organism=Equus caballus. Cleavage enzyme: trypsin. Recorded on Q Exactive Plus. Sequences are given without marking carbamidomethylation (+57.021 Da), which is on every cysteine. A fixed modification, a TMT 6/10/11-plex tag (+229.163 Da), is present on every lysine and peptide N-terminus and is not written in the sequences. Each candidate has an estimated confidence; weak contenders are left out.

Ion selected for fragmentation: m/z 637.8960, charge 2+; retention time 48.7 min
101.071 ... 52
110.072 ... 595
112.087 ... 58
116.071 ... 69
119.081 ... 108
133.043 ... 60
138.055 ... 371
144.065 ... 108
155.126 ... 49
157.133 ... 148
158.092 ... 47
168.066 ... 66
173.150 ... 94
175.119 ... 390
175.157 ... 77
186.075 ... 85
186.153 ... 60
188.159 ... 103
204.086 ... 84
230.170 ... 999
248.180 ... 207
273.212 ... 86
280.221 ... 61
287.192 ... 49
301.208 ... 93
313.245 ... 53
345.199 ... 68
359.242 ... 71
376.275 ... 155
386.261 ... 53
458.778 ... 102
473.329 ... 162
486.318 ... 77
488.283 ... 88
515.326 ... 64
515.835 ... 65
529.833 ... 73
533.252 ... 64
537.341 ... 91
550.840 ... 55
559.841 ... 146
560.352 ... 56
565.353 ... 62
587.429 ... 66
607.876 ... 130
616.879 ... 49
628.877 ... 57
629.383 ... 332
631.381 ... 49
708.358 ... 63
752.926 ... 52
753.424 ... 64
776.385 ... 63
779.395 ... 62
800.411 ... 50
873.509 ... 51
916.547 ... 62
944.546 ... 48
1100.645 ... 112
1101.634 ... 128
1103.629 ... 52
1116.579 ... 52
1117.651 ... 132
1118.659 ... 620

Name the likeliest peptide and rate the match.
1. AKEELAR | 0.95

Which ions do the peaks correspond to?
cleaved tag = 230.170, y1 = 175.119, precursor-NH3++ = 629.383, b4++ = 458.778, b1 = 301.208, y4 = 488.283, a1 = 273.212, y3 = 359.242, b5++ = 515.326, b4 = 916.547, immonium R-NH3 = 112.087, b6++ = 550.840, y1-NH3 = 158.092

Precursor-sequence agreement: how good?
The m/z calculates to 637.8953, so the error is +1.1 ppm.